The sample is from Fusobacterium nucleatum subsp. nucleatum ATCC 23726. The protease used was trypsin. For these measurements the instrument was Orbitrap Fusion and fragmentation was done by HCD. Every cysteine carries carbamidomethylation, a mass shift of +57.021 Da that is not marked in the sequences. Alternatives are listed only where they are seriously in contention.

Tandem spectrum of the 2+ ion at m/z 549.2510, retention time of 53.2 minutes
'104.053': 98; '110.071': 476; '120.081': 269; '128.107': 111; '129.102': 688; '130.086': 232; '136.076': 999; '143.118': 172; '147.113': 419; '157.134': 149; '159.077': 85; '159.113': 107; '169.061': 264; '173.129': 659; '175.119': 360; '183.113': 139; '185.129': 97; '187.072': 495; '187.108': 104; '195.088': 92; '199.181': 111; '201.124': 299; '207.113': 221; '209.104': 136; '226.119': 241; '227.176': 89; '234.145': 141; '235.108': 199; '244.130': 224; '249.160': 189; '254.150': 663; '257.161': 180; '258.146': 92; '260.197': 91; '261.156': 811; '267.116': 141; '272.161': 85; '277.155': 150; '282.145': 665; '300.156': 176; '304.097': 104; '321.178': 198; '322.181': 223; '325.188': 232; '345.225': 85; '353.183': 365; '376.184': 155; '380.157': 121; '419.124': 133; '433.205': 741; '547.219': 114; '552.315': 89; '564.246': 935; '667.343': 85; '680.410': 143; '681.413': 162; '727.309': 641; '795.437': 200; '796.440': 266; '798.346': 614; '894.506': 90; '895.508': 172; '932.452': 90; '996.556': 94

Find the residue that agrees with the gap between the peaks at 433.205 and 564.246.
Measured gap 131.041 versus residue mass 131.040: a match to methionine (M).

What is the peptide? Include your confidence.
EGIAYMGDNK (confidence 99%)

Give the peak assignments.
104.05: immonium M, 129.10: y1-18, 130.09: y1-17, 136.08: immonium Y, 147.11: y1, 157.13: internal IA-28, 159.08: a2, 169.06: b2-18, 185.13: internal IA, 187.07: b2, 207.11: internal AY-28, 235.11: internal AY, 244.13: y2-17, 261.16: y2, 272.16: a3, 282.15: b3-18, 300.16: b3, 304.10: internal MGD, 353.18: b4-18, 376.18: y3, 433.21: y4, 547.22: y5-17, 564.25: y5, 727.31: y6, 798.35: y7

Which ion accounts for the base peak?
mz=136.076; ion=immonium Y; description=the immonium ion of tyrosine

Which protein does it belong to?
Autotransporter domain-containing protein (HMPREF0397_1414, D5RDX9), residues 852 to 861.

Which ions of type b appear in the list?
b2 and b3.

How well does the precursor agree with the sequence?
m/z (calc) = 549.2502; error = +1.4 ppm.